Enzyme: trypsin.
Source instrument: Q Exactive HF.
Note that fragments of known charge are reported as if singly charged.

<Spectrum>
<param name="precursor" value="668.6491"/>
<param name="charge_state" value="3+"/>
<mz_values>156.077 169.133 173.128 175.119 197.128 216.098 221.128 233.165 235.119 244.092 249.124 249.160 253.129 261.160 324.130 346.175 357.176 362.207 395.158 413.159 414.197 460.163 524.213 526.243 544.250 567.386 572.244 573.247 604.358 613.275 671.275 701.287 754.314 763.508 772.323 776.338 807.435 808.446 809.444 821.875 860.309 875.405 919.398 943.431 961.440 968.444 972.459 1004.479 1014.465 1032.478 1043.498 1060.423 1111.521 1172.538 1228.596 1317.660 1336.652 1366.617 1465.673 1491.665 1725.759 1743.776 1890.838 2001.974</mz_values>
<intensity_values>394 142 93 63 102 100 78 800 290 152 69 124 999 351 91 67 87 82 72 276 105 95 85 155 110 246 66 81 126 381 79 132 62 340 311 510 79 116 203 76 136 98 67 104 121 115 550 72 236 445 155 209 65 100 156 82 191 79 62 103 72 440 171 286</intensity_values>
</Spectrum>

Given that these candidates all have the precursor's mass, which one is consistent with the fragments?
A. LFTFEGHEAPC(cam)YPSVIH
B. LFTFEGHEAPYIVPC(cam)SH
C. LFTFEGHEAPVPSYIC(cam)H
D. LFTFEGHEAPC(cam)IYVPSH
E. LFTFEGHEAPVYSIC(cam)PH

Option E. In terms of matched b and y ions, the counts are 13 for A, 13 for B, 15 for C, 13 for D and 19 for E.

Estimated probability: 0.99
Ions assigned: 156.077 = y1; 253.129 = y2; 413.159 = y3; 526.243 = y4; 613.275 = y5; 776.338 = y6; 875.405 = y7; 972.459 = y8; 1043.498 = y9; 1172.538 = y10; 1366.617 = y12; 821.875 = y14++; 1743.776 = y15; 1890.838 = y16; 261.160 = b2; 362.207 = b3; 961.440 = b8; 1032.478 = b9; 1228.596 = b11; 235.119 = y2-H2O; 1725.759 = y15-H2O; 943.431 = b8-H2O; 1014.465 = b9-H2O; 1111.521 = b10-H2O; 233.165 = a2; 1004.479 = a9; 169.133 = int. PV-CO; 197.128 = int. PV; 221.128 = int. FT-CO; 249.124 = int. FT; 324.130 = int. EGH; 524.213 = int. YSIC(cam)